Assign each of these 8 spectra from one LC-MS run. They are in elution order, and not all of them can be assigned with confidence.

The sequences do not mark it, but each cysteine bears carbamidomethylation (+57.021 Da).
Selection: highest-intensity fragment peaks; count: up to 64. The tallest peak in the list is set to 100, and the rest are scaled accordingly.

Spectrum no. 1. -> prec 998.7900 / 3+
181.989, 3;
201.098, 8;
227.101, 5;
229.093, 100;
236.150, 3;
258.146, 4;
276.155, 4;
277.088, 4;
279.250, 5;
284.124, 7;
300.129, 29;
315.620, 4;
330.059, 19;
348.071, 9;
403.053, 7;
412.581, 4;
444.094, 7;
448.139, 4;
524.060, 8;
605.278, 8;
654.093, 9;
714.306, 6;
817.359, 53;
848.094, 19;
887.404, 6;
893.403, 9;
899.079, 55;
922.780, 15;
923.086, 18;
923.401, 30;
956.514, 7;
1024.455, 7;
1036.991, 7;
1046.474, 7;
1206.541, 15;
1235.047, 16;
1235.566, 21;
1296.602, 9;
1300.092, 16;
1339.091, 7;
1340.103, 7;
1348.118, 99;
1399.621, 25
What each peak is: 201.098 = a3; 227.101 = int. PE; 229.093 = b3; 258.146 = y2-H2O; 276.155 = y2; 284.124 = int. PEG; 300.129 = b4; 605.278 = y5; 817.359 = y7; 923.401 = b10; 1206.541 = y22^2; 1235.047 = y23^2; 1339.091 = y25-H2O^2; 1348.118 = y25^2; 1399.621 = y12
First choice: (+43.01)-GGAAPEGPNEAEVTSGKPEQEVPDAEEEK - 90%
Bond coverage: 9 of 28
From protein: Nuclear autoantigenic sperm protein (NASP, P49321)

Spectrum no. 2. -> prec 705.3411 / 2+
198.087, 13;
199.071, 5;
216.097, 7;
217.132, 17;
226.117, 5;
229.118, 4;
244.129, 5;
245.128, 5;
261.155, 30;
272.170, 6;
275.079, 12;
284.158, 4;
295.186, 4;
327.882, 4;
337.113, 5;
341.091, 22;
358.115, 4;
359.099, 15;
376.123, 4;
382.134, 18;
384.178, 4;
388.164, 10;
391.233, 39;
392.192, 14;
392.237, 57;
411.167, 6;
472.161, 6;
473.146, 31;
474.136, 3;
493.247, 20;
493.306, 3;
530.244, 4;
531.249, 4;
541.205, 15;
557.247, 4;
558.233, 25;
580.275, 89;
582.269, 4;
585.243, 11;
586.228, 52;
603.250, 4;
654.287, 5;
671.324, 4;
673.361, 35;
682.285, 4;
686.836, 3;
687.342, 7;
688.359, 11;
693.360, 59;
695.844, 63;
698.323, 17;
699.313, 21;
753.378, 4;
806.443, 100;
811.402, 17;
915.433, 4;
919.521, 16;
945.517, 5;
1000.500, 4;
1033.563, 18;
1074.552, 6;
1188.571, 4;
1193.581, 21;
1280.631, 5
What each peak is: 198.087 = b2-H2O; 199.071 = b2-NH3; 216.097 = b2; 244.129 = y2-NH3; 261.155 = y2; 275.079 = int. CN; 358.115 = b3-H2O; 359.099 = b3-NH3; 376.123 = b3; 388.164 = int. CNI; 392.192 = y3; 472.161 = b4-H2O; 473.146 = b4-NH3; 493.247 = y4; 580.275 = y5; 585.243 = b5-H2O; 586.228 = b5-NH3; 603.250 = b5; 693.360 = y6; 695.844 = precursor-H2O^2; 698.323 = b6-H2O; 699.313 = b6-NH3; 806.443 = y7; 811.402 = b7-H2O; 919.521 = y8; 1033.563 = y9; 1193.581 = y10; 1280.631 = y11
First choice: QSCNILISTMNK selected as M+1 - 90%
Bond coverage: 10 of 11
From protein: Dynactin subunit 1 (DCTN1, Q14203)

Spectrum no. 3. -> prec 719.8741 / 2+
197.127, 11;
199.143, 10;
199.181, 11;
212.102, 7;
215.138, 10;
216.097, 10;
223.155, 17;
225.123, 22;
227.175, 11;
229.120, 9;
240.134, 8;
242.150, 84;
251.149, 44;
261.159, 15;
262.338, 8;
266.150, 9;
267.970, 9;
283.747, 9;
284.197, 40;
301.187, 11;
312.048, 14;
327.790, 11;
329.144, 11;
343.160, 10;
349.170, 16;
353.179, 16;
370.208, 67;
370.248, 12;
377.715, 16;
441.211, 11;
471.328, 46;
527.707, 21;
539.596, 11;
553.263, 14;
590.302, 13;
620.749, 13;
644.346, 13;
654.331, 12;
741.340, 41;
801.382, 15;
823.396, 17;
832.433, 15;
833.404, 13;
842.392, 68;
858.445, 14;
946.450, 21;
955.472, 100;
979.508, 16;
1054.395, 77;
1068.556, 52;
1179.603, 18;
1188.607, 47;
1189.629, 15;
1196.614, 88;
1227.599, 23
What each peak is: 197.127 = int. LT-H2O; 199.181 = int. IL-CO; 215.138 = int. LT; 225.123 = b2-NH3; 227.175 = int. IL; 242.150 = b2; 349.170 = y3; 353.179 = b3-NH3; 370.208 = b3; 553.263 = y5; 590.302 = y11-NH3^2; 654.331 = y12-NH3^2; 741.340 = y7; 842.392 = y8; 955.472 = y9; 1068.556 = y10; 1196.614 = y11
First choice: IQQILTSTGFSDK selected as M+1 - 90%
Bond coverage: 7 of 12
From protein: Dimethyladenosine transferase (DIMT1, Q9UNQ2)

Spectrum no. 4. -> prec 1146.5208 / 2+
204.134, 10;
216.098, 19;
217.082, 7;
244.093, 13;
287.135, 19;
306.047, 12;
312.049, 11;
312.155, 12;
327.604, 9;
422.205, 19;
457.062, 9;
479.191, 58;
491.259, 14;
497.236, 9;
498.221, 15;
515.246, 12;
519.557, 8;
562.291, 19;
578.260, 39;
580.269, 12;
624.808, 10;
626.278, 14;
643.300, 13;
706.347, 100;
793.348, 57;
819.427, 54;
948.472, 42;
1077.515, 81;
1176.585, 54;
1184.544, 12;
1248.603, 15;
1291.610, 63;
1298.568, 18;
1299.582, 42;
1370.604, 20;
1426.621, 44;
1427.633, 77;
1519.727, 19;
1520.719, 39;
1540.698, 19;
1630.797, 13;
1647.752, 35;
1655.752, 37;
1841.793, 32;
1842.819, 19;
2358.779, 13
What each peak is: 216.098 = int. GSA; 217.082 = b2; 244.093 = int. NE; 312.155 = b3-H2O; 491.259 = y5; 497.236 = b5-H2O; 498.221 = b5-NH3; 515.246 = b5; 562.291 = y6; 626.278 = b6-H2O; 706.347 = y8; 819.427 = y9; 948.472 = y10; 1077.515 = y11; 1176.585 = y12; 1291.610 = y13; 1519.727 = y15; 1520.719 = y15 M+1
First choice: ESLANEQDLDVEELGSAGTSAR selected as M+1 - 65%; or ESLANEQ(+0.98)DLDVEELGSAGTSAR - 20%
From protein: Helicase ARIP4 (RAD54L2, Q9Y4B4)

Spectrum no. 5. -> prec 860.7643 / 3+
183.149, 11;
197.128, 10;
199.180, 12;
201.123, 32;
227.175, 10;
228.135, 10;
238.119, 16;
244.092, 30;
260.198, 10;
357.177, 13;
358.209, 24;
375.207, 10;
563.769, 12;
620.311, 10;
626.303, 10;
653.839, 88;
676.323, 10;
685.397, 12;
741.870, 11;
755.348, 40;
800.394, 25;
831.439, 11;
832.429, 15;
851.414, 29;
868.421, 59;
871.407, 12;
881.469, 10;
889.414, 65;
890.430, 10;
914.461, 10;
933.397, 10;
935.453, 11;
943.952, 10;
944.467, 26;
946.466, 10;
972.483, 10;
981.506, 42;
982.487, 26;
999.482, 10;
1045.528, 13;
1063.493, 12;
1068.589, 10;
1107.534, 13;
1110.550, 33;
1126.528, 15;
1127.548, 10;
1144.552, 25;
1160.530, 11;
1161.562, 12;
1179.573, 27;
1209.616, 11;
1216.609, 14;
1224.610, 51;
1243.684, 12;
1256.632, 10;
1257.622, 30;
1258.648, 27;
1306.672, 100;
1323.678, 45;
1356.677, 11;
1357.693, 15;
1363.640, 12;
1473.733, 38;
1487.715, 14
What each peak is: 357.177 = int. NEL; 563.769 = b11-H2O^2; 620.311 = b12-H2O^2; 626.303 = y5; 755.348 = y6; 800.394 = b15^2; 851.414 = y7-NH3; 868.421 = y7; 871.407 = b8-H2O; 889.414 = b8; 946.466 = y17-NH3^2; 981.506 = y8; 1110.550 = y9; 1126.528 = b11-H2O; 1144.552 = b11; 1224.610 = y10; 1257.622 = b12; 1323.678 = y11; 1356.677 = b13
First choice: RSLVESGCPASIVNELIENAHER - 90%
Bond coverage: 9 of 22
From protein: E3 ubiquitin-protein ligase NRDP1 (RNF41, Q9H4P4)

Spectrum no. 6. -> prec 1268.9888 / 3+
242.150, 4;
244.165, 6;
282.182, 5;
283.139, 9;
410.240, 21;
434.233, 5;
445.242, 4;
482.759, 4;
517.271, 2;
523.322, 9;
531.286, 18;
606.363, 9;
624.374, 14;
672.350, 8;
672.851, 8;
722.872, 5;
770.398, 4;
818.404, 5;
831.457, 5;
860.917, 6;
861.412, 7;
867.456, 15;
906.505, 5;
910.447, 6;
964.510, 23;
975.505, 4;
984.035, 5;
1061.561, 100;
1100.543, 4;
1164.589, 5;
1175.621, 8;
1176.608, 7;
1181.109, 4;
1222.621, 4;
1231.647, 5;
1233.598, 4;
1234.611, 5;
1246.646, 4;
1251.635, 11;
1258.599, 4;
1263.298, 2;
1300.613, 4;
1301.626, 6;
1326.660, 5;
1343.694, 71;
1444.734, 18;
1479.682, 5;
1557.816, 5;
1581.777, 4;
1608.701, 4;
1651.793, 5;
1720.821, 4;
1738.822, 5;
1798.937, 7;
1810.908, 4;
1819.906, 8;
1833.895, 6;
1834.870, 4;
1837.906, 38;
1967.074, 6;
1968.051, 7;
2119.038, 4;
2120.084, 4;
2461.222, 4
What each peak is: 242.150 = int. LQ; 244.165 = y2; 282.182 = int. PAL; 283.139 = int. PAN; 410.240 = int. PALQ; 434.233 = y8^2; 445.242 = y4; 482.759 = y9^2; 523.322 = int. PALQL; 531.286 = y10^2; 624.374 = int. PALQLT; 672.350 = y13^2; 672.851 = y13^2 M+1; 722.872 = y14^2; 770.398 = y7; 831.457 = b7; 860.917 = b16-H2O^2; 861.412 = b16-NH3^2; 867.456 = y8; 910.447 = b17-H2O^2; 964.510 = y9; 975.505 = y19-NH3^2; 984.035 = y19^2; 1061.561 = y10; 1164.589 = b10; 1175.621 = y11; 1222.621 = b23-NH3^2; 1233.598 = b11-H2O; 1234.611 = b11-NH3; 1246.646 = y12; 1251.635 = b11; 1326.660 = y13-NH3; 1343.694 = y13; 1444.734 = y14; 1557.816 = y15; 1651.793 = b15; 1720.821 = b16-H2O; 1738.822 = b16; 1798.937 = y17; 1819.906 = b17-H2O; 1837.906 = b17; 1967.074 = y19; 2119.038 = b20; 2461.222 = b23
First choice: KPSLLYEGFESPTMASVPALQLTPANPPPPEVSNPK selected as M+1 - 75%; or KPSLLYEGFESPTMASVPALQ(+0.98)LTPANPPPPEVSNPK - 10%
From protein: Bromodomain-containing protein 2 (BRD2, P25440)

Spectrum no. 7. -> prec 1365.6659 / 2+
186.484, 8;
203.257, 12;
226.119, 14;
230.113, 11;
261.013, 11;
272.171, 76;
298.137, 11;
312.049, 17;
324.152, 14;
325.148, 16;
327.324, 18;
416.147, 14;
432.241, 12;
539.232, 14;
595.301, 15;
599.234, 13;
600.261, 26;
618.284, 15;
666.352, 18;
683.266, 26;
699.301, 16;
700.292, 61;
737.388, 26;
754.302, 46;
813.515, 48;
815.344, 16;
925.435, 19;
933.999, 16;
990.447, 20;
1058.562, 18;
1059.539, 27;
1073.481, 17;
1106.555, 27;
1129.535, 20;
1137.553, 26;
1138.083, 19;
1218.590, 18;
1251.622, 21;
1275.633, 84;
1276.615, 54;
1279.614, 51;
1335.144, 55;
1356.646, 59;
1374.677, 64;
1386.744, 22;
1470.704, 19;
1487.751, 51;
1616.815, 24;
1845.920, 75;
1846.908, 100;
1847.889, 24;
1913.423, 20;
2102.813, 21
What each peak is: 230.113 = int. TQ; 325.148 = b3-NH3; 683.266 = b6-NH3; 700.292 = b6; 737.388 = y6; 754.302 = b7-NH3; 1058.562 = y9; 1218.590 = y10; 1275.633 = y11; 1279.614 = y23^2; 1356.646 = precursor-NH3^2; 1374.677 = y12; 1487.751 = y13; 1616.815 = y14; 1845.920 = y16; 1846.908 = y16 M+1
First choice: (+43.01)-QLGDNEAITQEIVGCAHLENYALK selected as M+1 - 70%; or (+43.01)-QLGDNEAITQ(+0.98)EIVGCAHLENYALK - 15%
From protein: Vacuolar protein sorting-associated protein VTA1 homolog (VTA1, Q9NP79)

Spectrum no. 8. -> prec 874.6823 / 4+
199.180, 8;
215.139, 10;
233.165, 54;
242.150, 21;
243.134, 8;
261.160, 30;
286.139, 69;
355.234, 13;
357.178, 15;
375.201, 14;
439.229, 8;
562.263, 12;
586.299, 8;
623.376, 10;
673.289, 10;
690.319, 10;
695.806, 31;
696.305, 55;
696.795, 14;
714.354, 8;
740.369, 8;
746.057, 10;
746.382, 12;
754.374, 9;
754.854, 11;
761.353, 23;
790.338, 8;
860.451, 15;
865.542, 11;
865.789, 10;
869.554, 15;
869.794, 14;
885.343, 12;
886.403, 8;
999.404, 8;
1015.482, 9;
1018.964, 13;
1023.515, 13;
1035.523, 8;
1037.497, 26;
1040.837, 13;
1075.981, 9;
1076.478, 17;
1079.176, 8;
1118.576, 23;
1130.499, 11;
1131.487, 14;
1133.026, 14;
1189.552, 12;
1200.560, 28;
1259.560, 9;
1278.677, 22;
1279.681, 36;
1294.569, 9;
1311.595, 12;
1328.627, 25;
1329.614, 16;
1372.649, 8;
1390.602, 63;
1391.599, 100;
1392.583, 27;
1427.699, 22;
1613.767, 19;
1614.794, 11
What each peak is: 233.165 = a2; 261.160 = b2; 375.201 = b3; 562.263 = y4; 586.299 = b5; 623.376 = int. PPTTLL; 673.289 = y5-NH3; 690.319 = y5; 714.354 = y11^2; 746.057 = y18^3; 761.353 = y6; 1037.497 = y8; 1040.837 = y26^3; 1118.576 = y18^2; 1130.499 = b10; 1200.560 = y9; 1259.560 = b11; 1311.595 = y10-NH3; 1328.627 = y10; 1427.699 = y11; 1613.767 = y12
First choice: LFNPNDDGKEEPPTTLLWVQYYLAQHYDK selected as M+1 - 90%
Bond coverage: 13 of 28
From protein: N-alpha-acetyltransferase 15, NatA auxiliary subunit (NAA15, Q9BXJ9)

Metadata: The sample analysed here came from Homo sapiens. The sample: material: cell lysate tryptic digest; method: 1D RP UHPLC-MS/MS, 480 min gradient. Digestion protease: trypsin. Fragmentation mode: HCD.